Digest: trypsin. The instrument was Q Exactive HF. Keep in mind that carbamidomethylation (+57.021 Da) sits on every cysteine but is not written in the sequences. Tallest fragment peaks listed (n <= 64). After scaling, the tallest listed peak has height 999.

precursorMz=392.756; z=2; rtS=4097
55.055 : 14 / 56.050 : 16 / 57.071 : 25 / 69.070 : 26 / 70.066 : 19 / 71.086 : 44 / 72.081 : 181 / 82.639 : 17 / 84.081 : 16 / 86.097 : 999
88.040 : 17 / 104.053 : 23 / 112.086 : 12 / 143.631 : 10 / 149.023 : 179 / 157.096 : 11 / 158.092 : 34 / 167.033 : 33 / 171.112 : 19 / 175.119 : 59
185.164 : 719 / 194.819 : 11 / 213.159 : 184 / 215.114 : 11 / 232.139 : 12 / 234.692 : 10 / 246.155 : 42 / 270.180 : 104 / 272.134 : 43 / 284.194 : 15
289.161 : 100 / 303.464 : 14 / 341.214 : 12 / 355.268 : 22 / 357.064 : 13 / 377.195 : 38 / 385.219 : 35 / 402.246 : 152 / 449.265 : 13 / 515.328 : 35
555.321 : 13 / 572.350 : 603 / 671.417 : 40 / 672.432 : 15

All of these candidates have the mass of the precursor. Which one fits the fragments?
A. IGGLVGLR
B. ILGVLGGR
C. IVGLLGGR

The answer is C, IVGLLGGR.

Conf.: 0.99
Annotated peaks: 72.081 Imm-V; 86.097 Imm-L/I; 112.086 Imm-R-NH3; 157.096 internal-VG; 158.092 y1-NH3+; 171.112 internal-GL; 175.119 y1+; 185.164 a2+; 213.159 b2+; 215.114 y2-NH3+; 232.139 y2+; 270.180 b3+; 272.134 y3-NH3+; 284.194 internal-GLL; 289.161 y3+; 385.219 y4-NH3+; 402.246 y4+; 515.328 y5+; 555.321 y6-NH3+; 572.350 y6+; 671.417 y7+